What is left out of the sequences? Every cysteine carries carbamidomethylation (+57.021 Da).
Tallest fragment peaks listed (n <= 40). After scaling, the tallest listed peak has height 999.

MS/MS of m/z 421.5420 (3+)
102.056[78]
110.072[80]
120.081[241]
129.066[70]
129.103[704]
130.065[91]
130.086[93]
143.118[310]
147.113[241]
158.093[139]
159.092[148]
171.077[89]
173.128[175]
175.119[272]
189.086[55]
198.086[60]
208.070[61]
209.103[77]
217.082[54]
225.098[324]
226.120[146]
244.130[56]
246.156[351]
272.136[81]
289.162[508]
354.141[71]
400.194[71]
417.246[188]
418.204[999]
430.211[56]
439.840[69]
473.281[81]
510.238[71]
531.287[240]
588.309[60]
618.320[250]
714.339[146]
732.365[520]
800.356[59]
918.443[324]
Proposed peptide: TDKWGGSIENR (confidence 99%)
Modifications: none; Calculated monoisotopic mass: 1261.6051 Da; Error: -0.7 ppm; Intensity explained: 50%; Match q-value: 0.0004; Observed mass: 1261.604 Da
Annotated peaks: 102.056 immonium E, 158.093 y1-NH3+, 159.092 immonium W, 175.119 y1+, 189.086 a2+, 217.082 b2+, 244.130 int. DK, 272.136 y2-NH3+, 289.162 y2+, 400.194 y3-H2O+, 418.204 y3+, 430.211 int. DKW, 531.287 y4+, 618.320 y5+, 732.365 y7+, 918.443 y8+

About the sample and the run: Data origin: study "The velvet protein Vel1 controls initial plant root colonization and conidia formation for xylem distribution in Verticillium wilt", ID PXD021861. Taxonomy: Verticillium dahliae JR2. Sample conditions: strain: JR2; material: mycelium; medium: potato dextrose medium; time: 72 h growth; extract: GFP-Trap affinity pull-down. Protease used: trypsin. The spectra were recorded on Q Exactive HF. Charge deconvolution was applied to those fragments whose charge was readable.